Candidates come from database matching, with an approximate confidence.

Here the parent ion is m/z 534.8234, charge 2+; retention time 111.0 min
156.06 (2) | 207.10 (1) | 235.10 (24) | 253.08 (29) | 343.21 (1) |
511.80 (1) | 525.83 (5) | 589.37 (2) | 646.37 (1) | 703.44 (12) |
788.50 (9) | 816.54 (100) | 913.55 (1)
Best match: [+229.1629]-FIVGFTR (90%)
Cleavages seen: 2 of 6
Interpreted peaks: 589.37: b3, 646.37: b4, 525.83: p-H2O++

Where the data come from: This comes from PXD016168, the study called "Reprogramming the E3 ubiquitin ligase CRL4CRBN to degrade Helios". The material is from Homo sapiens. Experimental condition: run type: fraction series; strain: Jurkat; material: cells; health: T-cell acute lymphoblastic leukemia cell line; time: 4 hours; tmt channels: vehicle (DMSO) x3, ALV1 1 µM, ALV2 1 µM; fraction: 5. The digest was prepared with trypsin. Setup: Orbitrap Fusion Lumos, CID. The fragment scans are low resolution (about ±0.5 m/z).